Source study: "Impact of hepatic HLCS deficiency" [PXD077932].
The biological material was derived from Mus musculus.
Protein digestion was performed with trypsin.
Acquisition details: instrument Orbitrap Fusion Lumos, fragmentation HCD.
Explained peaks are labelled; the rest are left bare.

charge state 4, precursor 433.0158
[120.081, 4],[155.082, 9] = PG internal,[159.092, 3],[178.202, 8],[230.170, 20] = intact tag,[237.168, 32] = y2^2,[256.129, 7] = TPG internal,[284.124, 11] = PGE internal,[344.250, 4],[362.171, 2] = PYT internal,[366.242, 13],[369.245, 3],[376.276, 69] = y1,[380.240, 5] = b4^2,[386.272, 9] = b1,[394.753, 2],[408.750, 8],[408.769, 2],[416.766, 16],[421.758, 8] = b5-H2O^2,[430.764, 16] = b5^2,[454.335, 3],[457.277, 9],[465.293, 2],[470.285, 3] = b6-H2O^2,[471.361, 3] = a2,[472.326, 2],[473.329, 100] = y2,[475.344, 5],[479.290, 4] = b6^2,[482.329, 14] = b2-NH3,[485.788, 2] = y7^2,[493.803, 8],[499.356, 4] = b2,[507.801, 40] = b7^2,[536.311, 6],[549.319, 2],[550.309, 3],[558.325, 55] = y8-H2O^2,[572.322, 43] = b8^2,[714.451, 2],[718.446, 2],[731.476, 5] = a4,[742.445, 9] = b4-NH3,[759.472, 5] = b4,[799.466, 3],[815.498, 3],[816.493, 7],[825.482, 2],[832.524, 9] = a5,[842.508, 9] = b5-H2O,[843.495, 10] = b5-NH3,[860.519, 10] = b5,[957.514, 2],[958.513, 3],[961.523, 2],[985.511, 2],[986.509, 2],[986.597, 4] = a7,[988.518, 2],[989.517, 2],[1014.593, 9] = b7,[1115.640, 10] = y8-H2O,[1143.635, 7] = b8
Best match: (+229.16)-RIPYTPGEIPK(+229.16)
P(correct): 99%
Modified residues: a TMT 6/10/11-plex tag on the N-terminus and a TMT 6/10/11-plex tag on K11
Molecular formula: C75[13C]8H135N17[15N]2O20
Mass error: +0.1 ppm
Bonds covered: 9 of 10
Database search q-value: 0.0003
Source protein: UDP-glucose 6-dehydrogenase (Ugdh, O70475)
Residues: 470-480
Species: Mus musculus
Residues the ladder does not order: P3-Y4